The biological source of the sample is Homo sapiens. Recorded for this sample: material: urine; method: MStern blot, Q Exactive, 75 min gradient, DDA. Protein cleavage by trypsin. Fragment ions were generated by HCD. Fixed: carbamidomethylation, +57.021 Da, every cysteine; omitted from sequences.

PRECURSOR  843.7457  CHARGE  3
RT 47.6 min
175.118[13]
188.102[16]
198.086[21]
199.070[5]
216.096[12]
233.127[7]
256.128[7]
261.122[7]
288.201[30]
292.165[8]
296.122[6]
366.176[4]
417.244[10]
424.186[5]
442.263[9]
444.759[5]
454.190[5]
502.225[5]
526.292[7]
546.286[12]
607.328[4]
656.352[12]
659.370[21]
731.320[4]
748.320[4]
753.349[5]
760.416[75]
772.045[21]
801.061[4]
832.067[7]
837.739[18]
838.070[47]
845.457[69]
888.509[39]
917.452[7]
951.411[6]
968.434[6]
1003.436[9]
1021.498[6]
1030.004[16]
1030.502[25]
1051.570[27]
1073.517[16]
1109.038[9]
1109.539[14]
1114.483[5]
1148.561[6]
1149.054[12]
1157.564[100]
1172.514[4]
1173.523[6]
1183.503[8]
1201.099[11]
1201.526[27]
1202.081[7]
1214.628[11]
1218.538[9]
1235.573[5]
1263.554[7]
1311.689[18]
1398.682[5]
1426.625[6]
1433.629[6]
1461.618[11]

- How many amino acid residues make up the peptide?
  Residue count: 21.

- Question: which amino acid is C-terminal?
  Arginine (R).

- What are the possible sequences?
  #1 QSPASPERDYSPYYKTIEELR 0.99

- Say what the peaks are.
  y1 175.118
a2 188.102
b2-H2O 198.086
b2-NH3 199.070
b2 216.096
internal PY-CO 233.127
internal SPA 256.128
internal PY 261.122
y2 288.201
internal YK 292.165
b3-NH3 296.122
b4-H2O 366.176
y3 417.244
internal PYY 424.186
y7 2+ 444.759
b5-NH3 454.190
y8 2+ 526.292
y4 546.286
y10 2+ 656.352
y5 659.370
b13-NH3 2+ 731.320
internal PERDYS 748.320
y6 760.416
y19 3+ 772.045
y20 3+ 801.061
parent-H2O 3+ 837.739
parent-NH3 3+ 838.070
y7 888.509
b9-NH3 951.411
b9 968.434
y16-NH3 2+ 1021.498
y16 2+ 1030.004
y16 2+ isotope 1030.502
y8 1051.570
y17 2+ 1073.517
y18 2+ 1109.038
y18 2+ isotope 1109.539
b10-NH3 1114.483
y19-H2O 2+ 1148.561
y19-NH3 2+ 1149.054
y19 2+ 1157.564
y9 1214.628
b11 1218.538
y10 1311.689
b13-NH3 1461.618